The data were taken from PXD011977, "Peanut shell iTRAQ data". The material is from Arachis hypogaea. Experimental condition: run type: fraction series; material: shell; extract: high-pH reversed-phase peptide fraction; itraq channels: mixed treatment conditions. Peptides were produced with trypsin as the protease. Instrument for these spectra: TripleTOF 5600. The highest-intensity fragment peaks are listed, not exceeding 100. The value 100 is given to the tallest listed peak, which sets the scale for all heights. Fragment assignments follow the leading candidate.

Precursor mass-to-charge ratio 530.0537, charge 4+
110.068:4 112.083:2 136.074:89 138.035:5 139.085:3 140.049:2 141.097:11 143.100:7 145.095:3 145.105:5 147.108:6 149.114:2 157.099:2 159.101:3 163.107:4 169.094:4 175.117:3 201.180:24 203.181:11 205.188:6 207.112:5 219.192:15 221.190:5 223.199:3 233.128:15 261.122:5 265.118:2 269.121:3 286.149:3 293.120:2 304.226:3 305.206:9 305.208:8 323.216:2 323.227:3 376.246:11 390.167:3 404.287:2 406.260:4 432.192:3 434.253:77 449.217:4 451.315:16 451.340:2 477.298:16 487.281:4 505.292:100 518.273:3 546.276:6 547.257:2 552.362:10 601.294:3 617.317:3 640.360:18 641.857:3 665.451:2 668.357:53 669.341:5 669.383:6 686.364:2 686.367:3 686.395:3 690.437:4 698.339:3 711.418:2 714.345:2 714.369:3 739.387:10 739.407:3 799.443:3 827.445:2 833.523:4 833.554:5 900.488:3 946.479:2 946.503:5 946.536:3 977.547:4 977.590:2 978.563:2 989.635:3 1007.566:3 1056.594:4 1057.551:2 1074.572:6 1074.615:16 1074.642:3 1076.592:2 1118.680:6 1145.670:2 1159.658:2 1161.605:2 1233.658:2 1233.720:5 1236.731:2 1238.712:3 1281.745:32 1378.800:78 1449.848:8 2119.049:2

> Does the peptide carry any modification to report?
Yes - an iTRAQ 8-plex tag on the N-terminus and an iTRAQ 8-plex tag on K13.

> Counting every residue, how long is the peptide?
Residue count: 13.

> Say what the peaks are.
451.315	y1
552.362	y2
665.451	y3
833.554	y5
989.635	y6
1118.680	y7
1281.745	y8
1378.800	y9
1449.848	y10
434.253	b1
505.292	b2
668.357	b3
739.387	b4
487.281	b2-H2O
406.260	a1
477.298	a2
640.360	a3
233.128	internal PY-CO
261.122	internal PY
286.149	internal ER
390.167	internal PYE
136.074	imm(Y)

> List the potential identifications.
{"[iTRAQ8plex]-EAYAPYERPALTK[iTRAQ8plex]": 0.99}